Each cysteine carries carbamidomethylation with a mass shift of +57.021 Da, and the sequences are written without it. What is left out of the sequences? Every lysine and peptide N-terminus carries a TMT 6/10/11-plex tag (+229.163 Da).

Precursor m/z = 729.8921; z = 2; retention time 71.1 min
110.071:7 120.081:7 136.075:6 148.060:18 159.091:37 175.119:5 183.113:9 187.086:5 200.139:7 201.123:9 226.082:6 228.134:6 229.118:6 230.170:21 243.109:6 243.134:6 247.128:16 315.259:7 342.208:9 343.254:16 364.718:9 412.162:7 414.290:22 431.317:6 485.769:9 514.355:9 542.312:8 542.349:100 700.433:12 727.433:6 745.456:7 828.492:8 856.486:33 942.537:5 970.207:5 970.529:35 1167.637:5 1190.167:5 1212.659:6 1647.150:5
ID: IAQWQNLEVE, probability 99%
Monoisotopic mass: 1457.7717 Da
Share of listed intensity explained: 72%
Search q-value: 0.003
Organism: Bos taurus
Observed mass: 1457.770 Da
Specificity: one end was not made by the enzyme
Stretches of unproven order: W4-Q5, L7-E8
Identified fragments:
- 148.060: y(1)
- 159.091: imm W
- 200.139: internal NL-CO
- 228.134: internal NL
- 229.118: y(2)-H2O
- 230.170: intact tag
- 243.109: internal QN
- 243.134: internal LE
- 247.128: y(2)
- 315.259: a(1)
- 343.254: b(1)
- 414.290: b(2)
- 514.355: a(3)
- 542.349: b(3)
- 828.492: a(5)
- 856.486: b(5)
- 942.537: a(6)
- 970.529: b(6)
- 1212.659: b(8)

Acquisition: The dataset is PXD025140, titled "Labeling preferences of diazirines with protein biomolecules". The specimen is from Homo sapiens. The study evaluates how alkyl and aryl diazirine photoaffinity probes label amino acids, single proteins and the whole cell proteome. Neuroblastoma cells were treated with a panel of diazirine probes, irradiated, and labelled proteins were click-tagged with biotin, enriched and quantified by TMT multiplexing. Experimental condition: strain: SK-N-SH; material: cells; extract: streptavidin enrichment of probe-labelled proteins, tryptic peptides; fraction: fraction 3. The enzyme used for digestion was trypsin. Instrument and fragmentation method: Orbitrap Fusion, HCD.